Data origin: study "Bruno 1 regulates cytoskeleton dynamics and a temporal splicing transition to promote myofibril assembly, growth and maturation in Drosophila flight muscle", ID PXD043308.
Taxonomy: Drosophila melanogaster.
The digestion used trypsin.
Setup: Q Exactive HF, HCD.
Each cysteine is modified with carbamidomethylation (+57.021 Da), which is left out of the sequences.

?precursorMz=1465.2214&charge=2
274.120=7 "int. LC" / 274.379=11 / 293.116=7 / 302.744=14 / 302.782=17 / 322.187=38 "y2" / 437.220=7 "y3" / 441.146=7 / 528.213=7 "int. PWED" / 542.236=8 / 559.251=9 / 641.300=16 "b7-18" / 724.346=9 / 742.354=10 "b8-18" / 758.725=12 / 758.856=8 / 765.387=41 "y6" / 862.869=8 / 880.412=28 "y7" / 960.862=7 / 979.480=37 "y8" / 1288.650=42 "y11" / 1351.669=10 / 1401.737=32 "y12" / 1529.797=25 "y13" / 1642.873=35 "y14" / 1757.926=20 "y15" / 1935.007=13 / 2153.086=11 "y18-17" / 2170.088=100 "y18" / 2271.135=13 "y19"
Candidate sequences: {"TVGLCGATPWEDLQID[Dehydrated]IVVDTINDFR": "low, 40%"}